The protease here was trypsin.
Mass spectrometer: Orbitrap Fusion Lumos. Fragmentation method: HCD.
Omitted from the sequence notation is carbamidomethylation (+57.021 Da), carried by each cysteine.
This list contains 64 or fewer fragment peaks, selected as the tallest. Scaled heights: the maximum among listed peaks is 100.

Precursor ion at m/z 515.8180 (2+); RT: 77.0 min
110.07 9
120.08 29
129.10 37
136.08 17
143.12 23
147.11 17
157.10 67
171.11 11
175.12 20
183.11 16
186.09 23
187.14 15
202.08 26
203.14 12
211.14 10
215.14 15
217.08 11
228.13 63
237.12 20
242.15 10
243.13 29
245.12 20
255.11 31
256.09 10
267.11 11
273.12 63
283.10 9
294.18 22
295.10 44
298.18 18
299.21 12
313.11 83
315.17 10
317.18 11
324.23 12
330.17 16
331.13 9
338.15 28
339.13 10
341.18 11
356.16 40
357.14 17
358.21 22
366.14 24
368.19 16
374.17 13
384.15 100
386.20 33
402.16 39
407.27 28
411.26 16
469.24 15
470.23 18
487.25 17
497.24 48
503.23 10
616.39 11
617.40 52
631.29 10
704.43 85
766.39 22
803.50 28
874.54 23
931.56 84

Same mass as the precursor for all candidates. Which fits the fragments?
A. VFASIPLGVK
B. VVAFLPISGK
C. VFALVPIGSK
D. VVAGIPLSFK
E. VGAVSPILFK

E

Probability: 99%
Identified fragments: 120.08: immonium F, 129.10: a2+, 147.11: y1+, 157.10: b2+, 228.13: b3+, 294.18: y2+, 298.18: internal SPI, 315.17: internal GAVS, 324.23: internal PIL, 407.27: y3+, 411.26: internal SPIL, 617.40: y5+, 704.43: y6+, 803.50: y7+, 874.54: y8+, 931.56: y9+